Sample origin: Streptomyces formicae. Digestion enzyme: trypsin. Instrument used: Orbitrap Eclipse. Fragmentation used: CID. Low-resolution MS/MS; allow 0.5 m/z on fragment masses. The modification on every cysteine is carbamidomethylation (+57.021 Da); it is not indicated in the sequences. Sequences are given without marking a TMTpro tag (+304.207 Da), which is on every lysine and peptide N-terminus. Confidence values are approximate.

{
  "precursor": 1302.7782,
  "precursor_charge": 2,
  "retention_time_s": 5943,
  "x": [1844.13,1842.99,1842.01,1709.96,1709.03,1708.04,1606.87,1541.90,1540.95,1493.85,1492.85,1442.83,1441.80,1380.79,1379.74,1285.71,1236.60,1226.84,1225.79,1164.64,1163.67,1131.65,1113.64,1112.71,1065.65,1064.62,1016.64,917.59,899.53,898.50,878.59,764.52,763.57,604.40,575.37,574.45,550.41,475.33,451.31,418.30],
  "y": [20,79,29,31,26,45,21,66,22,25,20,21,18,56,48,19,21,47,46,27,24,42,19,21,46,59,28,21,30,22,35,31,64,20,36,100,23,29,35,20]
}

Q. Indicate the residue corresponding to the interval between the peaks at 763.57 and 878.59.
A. The gap equals 115.02 and corresponds to aspartate (D), which has a residue mass of 115.03.

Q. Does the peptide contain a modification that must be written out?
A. No, there is none to report.

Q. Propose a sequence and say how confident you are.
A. LGVPQVTLLSEVSVDGGVVK (99%)

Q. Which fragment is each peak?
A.
574.45 → b3
763.57 → y5
1064.62 → y8
1379.74 → y11
1065.65 → y8 iso1
1225.79 → b9
575.37 → b3 iso1
878.59 → y6
451.31 → y1
1709.96 → b14-NH3
764.52 → y5 iso1
1842.01 → b15
475.33 → b2
1163.67 → y9
550.41 → y2
898.50 → b6
1540.95 → b12
1112.71 → b8
418.30 → b1
1492.85 → y12
1113.64 → b8 iso1
1441.80 → b11

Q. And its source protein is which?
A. Electron transfer flavoprotein subunit beta (KY5_0897c, A0A291Q352), residues 138 to 157.

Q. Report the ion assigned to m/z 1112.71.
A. That's b8 at m/z 1112.71, in other words the first 8 residues (LGVPQVTL), charge 1+.

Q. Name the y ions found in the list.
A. y1, y2, y5, y6, y8, y9, y11 and y12.